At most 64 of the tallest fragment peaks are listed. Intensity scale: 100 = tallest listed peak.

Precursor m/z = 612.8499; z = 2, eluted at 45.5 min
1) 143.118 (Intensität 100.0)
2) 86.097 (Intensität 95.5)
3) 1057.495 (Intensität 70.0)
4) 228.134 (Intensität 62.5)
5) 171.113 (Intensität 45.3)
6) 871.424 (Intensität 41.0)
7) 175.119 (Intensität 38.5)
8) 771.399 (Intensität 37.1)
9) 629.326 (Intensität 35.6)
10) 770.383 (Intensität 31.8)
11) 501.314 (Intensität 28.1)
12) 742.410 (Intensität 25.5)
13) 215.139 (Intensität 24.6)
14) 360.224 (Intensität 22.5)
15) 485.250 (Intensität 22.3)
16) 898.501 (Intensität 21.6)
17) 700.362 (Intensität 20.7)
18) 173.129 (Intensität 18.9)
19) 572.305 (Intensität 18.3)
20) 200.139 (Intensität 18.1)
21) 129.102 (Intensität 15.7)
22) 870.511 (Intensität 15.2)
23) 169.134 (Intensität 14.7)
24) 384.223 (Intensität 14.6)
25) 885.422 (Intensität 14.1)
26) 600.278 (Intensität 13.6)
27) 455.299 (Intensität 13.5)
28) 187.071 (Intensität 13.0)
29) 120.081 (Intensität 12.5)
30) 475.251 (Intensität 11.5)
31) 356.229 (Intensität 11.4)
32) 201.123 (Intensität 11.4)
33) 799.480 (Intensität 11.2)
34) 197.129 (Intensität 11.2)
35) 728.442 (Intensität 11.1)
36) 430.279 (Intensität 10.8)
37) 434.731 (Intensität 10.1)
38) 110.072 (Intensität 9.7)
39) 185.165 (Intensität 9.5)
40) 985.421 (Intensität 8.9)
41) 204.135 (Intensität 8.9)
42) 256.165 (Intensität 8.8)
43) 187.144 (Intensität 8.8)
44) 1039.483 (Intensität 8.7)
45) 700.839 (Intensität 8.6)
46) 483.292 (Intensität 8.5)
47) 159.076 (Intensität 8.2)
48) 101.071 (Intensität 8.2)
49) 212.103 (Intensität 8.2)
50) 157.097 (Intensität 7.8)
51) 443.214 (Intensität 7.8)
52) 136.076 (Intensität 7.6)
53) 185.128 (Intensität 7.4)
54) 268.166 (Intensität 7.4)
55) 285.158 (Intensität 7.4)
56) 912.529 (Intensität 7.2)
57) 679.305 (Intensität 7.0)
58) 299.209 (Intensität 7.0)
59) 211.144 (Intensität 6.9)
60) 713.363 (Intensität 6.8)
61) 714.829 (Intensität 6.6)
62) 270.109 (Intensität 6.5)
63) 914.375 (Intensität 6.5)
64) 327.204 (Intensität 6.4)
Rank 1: GGIVGVIGPN(deam)GVGK (confidence 0.98)
Modified residues: deamidation on N10; Theoretical neutral mass: 1223.6874 Da; Mass error: -1.7 ppm; Matched intensity: 35%; Bonds covered: 9 of 13; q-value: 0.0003; Source protein: Energy-dependent translational throttle protein EttA (ettA, Q0RPN7); Taxon: Frankia alni; Neutral mass: 1223.685 Da
Interpreted peaks: {"Imm-L/I": 86.097, "y_1-H2O": 129.102, "a_3": 200.139, "y_2": 204.135, "b_3": 228.134, "int. VGV": 256.165, "int. IGP": 268.166, "int. GPN(deam)": 270.109, "a_4": 299.209, "b_4": 327.204, "a_5": 356.229, "y_4": 360.224, "b_5": 384.223, "a_6": 455.299, "y_5": 475.251, "b_6": 483.292, "y_6": 572.305, "y_7": 629.326, "y_8": 742.410, "y_10": 898.501}

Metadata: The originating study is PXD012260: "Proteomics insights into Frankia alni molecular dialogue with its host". The sample analysed here came from Frankia alni ACN14a. Sample details: strain: ACN14a. Proteins were digested with trypsin. The spectra were recorded on Q Exactive.